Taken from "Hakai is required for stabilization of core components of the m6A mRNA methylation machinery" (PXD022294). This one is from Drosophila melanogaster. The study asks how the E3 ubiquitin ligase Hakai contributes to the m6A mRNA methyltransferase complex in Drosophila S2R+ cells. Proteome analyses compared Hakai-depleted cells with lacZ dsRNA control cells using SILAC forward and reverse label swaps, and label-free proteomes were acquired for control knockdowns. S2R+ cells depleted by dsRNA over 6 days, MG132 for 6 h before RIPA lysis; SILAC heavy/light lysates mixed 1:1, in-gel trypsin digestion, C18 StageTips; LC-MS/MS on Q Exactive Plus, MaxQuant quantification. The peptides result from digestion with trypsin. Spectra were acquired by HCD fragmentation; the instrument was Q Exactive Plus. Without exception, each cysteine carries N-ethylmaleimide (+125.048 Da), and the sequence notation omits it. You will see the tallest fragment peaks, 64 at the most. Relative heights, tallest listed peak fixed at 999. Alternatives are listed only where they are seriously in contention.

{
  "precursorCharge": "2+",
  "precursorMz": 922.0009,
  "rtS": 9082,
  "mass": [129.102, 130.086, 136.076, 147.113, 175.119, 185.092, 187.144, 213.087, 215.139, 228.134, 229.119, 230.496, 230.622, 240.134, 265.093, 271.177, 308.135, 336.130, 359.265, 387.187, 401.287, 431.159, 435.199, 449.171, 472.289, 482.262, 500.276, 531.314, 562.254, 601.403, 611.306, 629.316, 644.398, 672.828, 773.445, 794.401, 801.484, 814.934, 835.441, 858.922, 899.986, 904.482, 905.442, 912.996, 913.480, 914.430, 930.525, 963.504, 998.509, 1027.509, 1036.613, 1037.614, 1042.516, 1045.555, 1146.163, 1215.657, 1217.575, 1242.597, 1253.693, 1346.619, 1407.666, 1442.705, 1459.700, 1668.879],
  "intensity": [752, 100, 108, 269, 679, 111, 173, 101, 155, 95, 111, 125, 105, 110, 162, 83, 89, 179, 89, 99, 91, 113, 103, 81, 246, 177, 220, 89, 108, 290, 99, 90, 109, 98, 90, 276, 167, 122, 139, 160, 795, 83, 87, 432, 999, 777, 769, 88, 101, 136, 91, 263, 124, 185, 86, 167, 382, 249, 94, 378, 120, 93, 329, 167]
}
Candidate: TLREQGIDEAETVLLR
Posterior probability: 99%
Mods: none
Share of listed intensity explained: 36%
Bonds covered: 8 of 15
Source protein: Rhea, isoform B (rhea, Q9VSL8)
Taxon: Drosophila melanogaster
Order not shown by the fragments: T1-L2, R3-Q5, G6-I7, A10-E11, T12-V13
Marked peaks: 175.119 -> y1; 187.144 -> a2; 215.139 -> b2; 271.177 -> y2-NH3; 401.287 -> y3; 601.403 -> y5; 801.484 -> y7; 814.934 -> y14++; 912.996 -> precursor-H2O++; 913.480 -> b8; 930.525 -> y8; 1042.516 -> b9; 1045.555 -> y9; 1215.657 -> y11; 1242.597 -> b11; 1442.705 -> b13; 1668.879 -> b15